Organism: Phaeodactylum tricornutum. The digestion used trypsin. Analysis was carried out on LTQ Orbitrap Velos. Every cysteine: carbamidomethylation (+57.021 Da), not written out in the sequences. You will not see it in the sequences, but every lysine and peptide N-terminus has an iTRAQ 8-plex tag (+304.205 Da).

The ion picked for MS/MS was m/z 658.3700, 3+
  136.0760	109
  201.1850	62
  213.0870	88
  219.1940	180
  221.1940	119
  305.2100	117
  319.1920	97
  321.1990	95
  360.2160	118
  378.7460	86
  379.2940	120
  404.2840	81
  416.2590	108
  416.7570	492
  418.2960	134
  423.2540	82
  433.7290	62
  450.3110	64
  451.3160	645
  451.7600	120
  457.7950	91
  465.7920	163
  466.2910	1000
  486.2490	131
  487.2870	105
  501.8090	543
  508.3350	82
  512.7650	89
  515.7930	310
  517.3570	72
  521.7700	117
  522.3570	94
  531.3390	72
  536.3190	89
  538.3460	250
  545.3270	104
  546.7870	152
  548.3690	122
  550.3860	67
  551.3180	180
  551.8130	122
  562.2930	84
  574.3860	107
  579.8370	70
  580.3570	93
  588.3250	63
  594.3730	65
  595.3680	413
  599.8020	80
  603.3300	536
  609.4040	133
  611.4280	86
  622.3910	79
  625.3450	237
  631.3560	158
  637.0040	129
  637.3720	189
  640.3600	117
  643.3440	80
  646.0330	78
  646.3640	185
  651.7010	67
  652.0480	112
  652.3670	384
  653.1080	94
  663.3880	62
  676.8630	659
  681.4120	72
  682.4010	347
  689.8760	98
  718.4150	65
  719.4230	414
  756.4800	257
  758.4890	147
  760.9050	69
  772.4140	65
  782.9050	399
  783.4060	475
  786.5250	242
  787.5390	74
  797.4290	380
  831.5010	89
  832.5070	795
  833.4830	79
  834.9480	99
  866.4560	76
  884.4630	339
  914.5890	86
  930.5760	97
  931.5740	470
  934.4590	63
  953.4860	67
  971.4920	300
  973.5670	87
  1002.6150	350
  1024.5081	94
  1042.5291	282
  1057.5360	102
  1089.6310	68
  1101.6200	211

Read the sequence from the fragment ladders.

Taking the precursor at m/z 658.3700 with its charge of 3+, we get a neutral mass of 1972.088 Da.

y series, C-terminal residue first, counted from water plus a proton (19.018):
y1 451.3160: +432.2982 = K(+304.21)
y2 538.3460: +87.0300 = S
y3 595.3680: +57.0220 = G
y4 682.4010: +87.0330 = S
y5 797.4290: +115.0280 = D
y6 884.4630: +87.0340 = S
y7 971.4920: +87.0290 = S
y8 1042.5291: +71.0371 = A
How far from the last y ion to MH+? 930.57 = a gap (residues unknown)

b series | from N-terminus | start H+ (1.007):
b 719.4230: +718.4157 = a gap (residues unknown)
b 832.5070: +113.0840 = L/I
b 931.5740: +99.0670 = V
b 1002.6150: +71.0410 = A

Sequence with mass gaps: <gap 718.4157>LVASSDSGSK. Mass does not tell L from I, so L stands for either.

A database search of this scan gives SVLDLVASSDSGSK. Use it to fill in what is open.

718.4157 = (+304.21)-SVLD (calculated 718.417)
Calculated mass 1972.094 Da; observed 1972.088 Da.

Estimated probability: 0.99
Fragment annotation: 305.2100 [tag ion], 433.7290 [y6-H2O^2], 451.3160 [y1], 486.2490 [y7^2], 512.7650 [y8-H2O^2], 521.7700 [y8^2], 538.3460 [y2], 562.2930 [y9-H2O^2], 595.3680 [y3], 652.3670 [p-H2O^3], 682.4010 [y4], 719.4230 [b4], 797.4290 [y5], 832.5070 [b5], 866.4560 [y6-H2O], 884.4630 [y6], 931.5740 [b6], 953.4860 [y7-H2O], 971.4920 [y7], 1002.6150 [b7], 1042.5291 [y8]